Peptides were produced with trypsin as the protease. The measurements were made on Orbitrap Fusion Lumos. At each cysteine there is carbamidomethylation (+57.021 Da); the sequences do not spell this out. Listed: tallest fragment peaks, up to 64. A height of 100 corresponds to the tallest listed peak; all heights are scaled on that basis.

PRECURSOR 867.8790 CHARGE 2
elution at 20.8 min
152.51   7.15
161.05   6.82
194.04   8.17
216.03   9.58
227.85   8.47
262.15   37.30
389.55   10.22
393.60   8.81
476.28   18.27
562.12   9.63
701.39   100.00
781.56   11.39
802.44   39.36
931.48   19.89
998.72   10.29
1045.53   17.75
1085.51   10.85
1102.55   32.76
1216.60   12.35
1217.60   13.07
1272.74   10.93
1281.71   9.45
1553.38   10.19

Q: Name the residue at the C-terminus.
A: Arginine, i.e. R.

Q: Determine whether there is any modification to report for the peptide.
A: The answer is no.

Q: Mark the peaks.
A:
- y2, 262.15
- y4, 476.28
- y6, 701.39
- y7, 802.44
- y8, 931.48
- y9, 1045.53
- y10, 1102.55
- y11, 1216.60
- y11 iso1, 1217.60

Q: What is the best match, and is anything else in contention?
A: SSDDNNGNETPQTISR - very high